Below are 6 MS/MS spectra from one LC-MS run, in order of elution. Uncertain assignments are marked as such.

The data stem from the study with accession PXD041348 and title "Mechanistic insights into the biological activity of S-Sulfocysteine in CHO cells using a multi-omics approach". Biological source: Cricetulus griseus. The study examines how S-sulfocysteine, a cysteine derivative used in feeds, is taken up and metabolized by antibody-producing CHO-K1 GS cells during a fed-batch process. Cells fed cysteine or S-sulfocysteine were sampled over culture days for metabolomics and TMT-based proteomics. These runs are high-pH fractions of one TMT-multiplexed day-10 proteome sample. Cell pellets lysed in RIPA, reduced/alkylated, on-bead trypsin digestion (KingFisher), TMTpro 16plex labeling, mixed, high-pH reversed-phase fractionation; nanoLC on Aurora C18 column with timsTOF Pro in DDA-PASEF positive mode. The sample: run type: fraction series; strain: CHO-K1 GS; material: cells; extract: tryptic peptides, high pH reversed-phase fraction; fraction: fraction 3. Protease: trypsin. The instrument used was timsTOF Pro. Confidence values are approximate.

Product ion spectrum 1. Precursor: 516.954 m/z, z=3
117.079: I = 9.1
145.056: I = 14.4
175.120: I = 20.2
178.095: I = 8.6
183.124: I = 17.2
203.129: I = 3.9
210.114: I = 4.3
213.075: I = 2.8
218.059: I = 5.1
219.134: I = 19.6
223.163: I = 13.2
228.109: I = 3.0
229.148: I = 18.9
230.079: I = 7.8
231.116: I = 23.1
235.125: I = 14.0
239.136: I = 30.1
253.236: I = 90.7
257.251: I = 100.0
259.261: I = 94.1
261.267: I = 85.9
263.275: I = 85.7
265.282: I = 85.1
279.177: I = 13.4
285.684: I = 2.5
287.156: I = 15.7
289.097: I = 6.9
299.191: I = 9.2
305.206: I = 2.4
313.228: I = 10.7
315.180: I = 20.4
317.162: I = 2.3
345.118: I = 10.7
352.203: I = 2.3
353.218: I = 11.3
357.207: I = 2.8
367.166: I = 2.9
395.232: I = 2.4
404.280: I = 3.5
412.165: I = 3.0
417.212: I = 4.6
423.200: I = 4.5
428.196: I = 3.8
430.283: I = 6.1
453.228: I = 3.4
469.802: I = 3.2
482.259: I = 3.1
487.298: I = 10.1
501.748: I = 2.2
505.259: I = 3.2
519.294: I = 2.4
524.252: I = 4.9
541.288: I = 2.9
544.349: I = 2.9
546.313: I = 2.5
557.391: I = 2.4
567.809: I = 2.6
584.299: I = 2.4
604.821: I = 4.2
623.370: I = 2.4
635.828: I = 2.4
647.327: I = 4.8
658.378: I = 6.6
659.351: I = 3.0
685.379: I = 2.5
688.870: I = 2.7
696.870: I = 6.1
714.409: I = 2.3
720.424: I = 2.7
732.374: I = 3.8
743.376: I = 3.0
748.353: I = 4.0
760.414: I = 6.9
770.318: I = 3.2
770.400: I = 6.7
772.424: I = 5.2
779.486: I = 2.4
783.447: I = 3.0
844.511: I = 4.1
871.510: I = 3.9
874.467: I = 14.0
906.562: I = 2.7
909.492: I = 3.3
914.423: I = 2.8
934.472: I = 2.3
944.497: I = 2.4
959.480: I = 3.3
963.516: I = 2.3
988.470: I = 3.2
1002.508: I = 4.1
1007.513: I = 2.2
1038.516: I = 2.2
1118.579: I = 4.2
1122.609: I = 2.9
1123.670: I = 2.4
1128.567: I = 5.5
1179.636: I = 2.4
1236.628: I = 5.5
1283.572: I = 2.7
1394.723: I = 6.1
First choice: [+304.2071]-VRDNIC[+57.0215]GALAR
Probability: 90%
Molecular formula: C58[13C]7H114N20[15N]2O19S | Share of listed intensity explained: 8% | Taxon: Cricetulus griseus
Ion assignments: 175.120 [y1+] | 874.467 [y8+] | 487.298 [y5+] | 760.414 [y7+] | 658.378 [b3-NH3+] | 430.283 [y4+] | 1128.567 [y10-NH3+] | 772.424 [b4-NH3+] | 647.327 [y6+] | 404.280 [b1+] | 743.376 [y7-NH3+] | 395.232 [b4++]

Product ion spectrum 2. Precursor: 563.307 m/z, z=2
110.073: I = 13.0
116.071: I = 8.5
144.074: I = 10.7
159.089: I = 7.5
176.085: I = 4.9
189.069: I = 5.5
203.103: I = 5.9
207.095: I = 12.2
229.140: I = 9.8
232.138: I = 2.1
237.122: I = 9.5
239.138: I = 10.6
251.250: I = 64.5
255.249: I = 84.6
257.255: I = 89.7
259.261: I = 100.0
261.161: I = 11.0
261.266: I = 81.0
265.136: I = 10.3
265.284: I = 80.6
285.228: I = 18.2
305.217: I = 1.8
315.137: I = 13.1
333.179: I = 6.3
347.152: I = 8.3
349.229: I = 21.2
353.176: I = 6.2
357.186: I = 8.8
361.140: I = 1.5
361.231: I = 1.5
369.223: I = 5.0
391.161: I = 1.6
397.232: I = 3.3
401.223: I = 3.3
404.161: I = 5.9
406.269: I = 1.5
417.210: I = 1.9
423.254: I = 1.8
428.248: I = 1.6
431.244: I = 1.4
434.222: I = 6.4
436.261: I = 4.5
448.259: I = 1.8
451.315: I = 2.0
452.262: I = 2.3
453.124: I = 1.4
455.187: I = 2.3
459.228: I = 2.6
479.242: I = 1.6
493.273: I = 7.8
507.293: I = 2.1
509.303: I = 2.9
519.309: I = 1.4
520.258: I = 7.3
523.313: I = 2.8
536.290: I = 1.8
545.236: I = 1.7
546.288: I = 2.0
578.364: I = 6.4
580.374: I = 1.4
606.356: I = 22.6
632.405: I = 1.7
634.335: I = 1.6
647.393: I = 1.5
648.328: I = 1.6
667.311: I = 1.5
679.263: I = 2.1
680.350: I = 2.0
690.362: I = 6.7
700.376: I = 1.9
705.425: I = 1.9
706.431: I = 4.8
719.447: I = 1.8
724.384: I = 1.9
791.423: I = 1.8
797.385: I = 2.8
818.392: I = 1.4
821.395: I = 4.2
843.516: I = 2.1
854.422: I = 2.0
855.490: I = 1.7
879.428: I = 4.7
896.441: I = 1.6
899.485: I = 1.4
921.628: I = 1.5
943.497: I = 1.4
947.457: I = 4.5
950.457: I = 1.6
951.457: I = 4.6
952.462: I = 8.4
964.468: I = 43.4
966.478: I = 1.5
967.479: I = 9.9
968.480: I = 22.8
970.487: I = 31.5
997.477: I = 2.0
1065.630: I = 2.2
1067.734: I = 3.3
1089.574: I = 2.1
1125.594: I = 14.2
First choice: [+304.2071]-MGLVMDR
Probability: 80%
Ion assignments: 606.356 [b3+] | 493.273 [b2+] | 520.258 [y4+] | 690.362 [y6+] | 578.364 [a3+] | 404.161 [y3-NH3+] | 436.261 [b1+] | 705.425 [b4+]

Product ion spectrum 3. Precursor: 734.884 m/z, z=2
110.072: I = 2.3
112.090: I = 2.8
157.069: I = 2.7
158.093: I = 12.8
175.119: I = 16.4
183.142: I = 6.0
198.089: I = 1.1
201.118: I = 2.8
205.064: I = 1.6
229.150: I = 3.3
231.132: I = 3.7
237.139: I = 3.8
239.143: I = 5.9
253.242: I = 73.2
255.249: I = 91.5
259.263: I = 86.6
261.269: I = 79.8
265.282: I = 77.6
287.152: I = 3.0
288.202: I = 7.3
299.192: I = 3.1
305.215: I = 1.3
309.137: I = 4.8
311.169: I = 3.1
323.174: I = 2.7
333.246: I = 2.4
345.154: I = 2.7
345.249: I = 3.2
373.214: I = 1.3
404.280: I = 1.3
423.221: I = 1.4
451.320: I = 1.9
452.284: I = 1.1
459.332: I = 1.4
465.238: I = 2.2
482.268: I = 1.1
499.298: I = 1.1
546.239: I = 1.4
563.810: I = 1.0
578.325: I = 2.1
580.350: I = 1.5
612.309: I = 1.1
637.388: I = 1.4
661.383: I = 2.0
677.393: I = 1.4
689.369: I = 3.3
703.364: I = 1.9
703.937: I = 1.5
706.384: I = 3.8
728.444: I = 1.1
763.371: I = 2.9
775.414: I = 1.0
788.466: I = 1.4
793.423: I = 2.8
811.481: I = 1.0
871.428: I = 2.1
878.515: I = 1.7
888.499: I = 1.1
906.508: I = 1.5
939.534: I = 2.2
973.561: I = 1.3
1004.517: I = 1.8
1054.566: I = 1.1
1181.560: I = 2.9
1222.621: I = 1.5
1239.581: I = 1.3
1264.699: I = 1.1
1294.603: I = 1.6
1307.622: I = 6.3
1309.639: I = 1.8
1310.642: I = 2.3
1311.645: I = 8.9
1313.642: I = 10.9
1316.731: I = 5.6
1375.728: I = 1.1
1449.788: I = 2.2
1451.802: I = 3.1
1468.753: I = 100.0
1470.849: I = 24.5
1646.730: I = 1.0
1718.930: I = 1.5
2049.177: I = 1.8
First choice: [+304.2071]-C[+57.0215]LQSLC[+57.0215]DLR
Probability: 90%
Molecular formula: C54[13C]7H106N16[15N]2O19S2 | Share of listed intensity explained: 22%
Ion assignments: 1468.753 [precursor+] | 175.119 [y1+] | 158.093 [y1-NH3+] | 288.202 [y2+] | 706.384 [b3+] | 689.369 [b3-NH3+] | 763.371 [y6+] | 1181.560 [b7+] | 793.423 [b4+] | 465.238 [b1+] | 578.325 [b2+] | 1004.517 [y8+] | 906.508 [b5+] | 546.239 [y4-NH3+] | 305.215 [cleaved tag] | 888.499 [b5-H2O+] | 775.414 [b4-H2O+]

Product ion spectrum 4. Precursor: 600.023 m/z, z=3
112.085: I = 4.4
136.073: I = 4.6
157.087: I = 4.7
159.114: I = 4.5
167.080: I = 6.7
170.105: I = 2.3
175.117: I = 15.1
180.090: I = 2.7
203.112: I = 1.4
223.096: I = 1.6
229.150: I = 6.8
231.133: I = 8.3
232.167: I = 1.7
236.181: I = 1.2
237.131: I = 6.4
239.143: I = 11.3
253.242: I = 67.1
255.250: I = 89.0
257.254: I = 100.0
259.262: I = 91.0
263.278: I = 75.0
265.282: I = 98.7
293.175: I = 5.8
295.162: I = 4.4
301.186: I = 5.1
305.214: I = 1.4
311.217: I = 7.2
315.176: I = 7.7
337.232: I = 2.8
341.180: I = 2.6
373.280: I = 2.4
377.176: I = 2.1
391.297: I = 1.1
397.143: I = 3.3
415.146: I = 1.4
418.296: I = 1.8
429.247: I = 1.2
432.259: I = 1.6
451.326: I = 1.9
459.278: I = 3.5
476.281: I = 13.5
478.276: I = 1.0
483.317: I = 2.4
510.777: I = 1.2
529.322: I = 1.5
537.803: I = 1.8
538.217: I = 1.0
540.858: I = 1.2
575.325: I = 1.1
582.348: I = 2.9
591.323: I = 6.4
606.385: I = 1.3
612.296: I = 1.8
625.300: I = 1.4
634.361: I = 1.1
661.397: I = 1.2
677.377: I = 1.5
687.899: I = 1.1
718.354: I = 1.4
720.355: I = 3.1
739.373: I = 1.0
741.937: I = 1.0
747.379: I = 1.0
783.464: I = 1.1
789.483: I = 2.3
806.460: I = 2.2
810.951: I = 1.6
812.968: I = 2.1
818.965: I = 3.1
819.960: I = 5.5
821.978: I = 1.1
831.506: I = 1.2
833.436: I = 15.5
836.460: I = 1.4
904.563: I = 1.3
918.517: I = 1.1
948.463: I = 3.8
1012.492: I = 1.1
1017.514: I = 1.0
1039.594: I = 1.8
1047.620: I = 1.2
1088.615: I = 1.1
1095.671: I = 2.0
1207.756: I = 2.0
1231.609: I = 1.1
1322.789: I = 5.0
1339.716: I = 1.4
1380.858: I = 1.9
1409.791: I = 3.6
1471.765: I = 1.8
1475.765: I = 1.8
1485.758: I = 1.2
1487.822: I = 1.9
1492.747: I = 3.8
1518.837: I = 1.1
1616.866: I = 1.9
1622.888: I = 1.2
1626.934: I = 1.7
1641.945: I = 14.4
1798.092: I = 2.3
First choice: [+304.2071]-LK[+304.2071]DLEDSTLR
Probability: 90%
Molecular formula: C66[13C]14H138N16[15N]4O25 | Share of listed intensity explained: 8% | Taxon: Cricetulus griseus
Ion assignments: 833.436 [y7+] | 175.117 [y1+] | 476.281 [y4+] | 1322.789 [b6+] | 948.463 [y8+] | 1409.791 [b7+] | 720.355 [y6+] | 483.317 [b3++] | 1207.756 [b5+] | 418.296 [b1+] | 305.214 [cleaved tag]

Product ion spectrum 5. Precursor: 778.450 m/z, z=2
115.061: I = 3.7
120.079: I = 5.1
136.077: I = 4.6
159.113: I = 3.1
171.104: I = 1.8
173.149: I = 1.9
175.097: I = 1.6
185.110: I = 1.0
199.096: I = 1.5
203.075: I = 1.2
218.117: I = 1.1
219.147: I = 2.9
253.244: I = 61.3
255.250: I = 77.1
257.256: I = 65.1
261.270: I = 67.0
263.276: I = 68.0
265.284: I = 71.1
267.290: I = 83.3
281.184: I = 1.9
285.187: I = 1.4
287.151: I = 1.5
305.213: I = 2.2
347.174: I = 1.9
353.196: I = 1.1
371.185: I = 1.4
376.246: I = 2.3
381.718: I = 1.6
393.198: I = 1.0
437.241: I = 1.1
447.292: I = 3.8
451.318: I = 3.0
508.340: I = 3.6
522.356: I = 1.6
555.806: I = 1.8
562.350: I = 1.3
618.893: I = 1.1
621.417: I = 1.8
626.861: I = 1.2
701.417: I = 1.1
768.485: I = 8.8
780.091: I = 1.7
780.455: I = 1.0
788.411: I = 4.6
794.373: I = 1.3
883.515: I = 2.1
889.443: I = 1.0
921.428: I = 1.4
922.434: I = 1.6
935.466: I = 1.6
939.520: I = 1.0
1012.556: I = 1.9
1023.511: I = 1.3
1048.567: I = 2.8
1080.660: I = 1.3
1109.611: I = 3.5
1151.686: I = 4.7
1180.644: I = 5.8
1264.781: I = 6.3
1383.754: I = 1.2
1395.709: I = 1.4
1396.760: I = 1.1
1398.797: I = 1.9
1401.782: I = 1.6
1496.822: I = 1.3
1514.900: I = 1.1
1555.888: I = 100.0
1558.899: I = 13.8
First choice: [+304.2071]-AAPEDFLGK[+304.2071]
Probability: 90%
Molecular formula: C59[13C]14H116N12[15N]4O20 | Share of listed intensity explained: 21%
Ion assignments: 1555.888 [precursor+] | 768.485 [y4+] | 1180.644 [y8+] | 120.079 [F immonium] | 788.411 [b5+] | 447.292 [b2+] | 508.340 [y2+] | 1109.611 [y7+] | 451.318 [y1+] | 1048.567 [b7+] | 376.246 [b1+] | 305.213 [cleaved tag] | 883.515 [y5+] | 1012.556 [y6+] | 621.417 [y3+] | 935.466 [b6+]

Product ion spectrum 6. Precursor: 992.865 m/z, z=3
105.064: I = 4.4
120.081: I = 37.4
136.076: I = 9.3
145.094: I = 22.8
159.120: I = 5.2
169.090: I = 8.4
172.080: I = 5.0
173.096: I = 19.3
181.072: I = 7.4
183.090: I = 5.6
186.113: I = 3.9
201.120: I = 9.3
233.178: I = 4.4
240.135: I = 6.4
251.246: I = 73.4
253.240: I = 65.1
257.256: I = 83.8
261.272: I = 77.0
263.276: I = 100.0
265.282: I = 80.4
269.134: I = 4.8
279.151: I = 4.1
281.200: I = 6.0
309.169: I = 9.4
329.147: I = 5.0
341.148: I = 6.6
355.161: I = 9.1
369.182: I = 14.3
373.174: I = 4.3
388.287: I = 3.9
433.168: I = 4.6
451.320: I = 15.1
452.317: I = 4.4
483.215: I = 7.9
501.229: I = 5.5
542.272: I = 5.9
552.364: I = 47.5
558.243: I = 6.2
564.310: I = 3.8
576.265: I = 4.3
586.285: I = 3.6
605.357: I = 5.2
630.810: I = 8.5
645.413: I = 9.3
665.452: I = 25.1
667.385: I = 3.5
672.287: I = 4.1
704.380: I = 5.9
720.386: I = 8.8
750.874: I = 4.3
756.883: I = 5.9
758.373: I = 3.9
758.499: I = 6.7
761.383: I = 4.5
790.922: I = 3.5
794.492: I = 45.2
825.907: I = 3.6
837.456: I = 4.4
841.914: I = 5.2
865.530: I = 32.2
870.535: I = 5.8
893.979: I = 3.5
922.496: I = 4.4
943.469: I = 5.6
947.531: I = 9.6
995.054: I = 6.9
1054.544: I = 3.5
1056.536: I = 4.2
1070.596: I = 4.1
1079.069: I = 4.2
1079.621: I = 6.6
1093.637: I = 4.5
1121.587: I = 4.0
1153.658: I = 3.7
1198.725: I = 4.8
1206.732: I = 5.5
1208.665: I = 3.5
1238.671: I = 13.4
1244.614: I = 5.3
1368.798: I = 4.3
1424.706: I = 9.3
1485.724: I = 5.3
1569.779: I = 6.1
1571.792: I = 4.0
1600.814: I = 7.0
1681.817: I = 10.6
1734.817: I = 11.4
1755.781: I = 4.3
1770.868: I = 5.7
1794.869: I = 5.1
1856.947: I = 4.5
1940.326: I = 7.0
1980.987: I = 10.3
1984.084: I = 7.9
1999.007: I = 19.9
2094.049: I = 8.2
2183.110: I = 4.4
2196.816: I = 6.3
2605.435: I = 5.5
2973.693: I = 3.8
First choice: [+42.0106]-AATSQGNFDGK[+304.2071]FEALDLAELTK[+304.2071]
Probability: 99%
Molecular formula: C120[13C]14H212N28[15N]4O43 | Share of listed intensity explained: 28% | Taxon: Cricetulus griseus
Ion assignments: 552.364 [y2+] | 794.492 [y4+] | 120.081 [F immonium] | 865.530 [y5+] | 665.452 [y3+] | 1999.007 [b16+] | 451.320 [y1+] | 1238.671 [y17++] | 1681.817 [b13-H2O+] | 1980.987 [b16-H2O+] | 355.161 [b4-H2O+] | 2094.049 [b17-H2O+] | 483.215 [b5-H2O+] | 1079.621 [y14++] | 558.243 [b6+] | 1770.868 [b14+] | 1206.732 [y8+] | 501.229 [b5+] | 841.914 [b13-NH3++] | 605.357 [int. DGK[+304.2071]] | 1093.637 [y7+] | 2183.110 [b18+] | 373.174 [b4+] | 1056.536 [b17++] | 672.287 [b7+] | 1070.596 [y14-H2O++]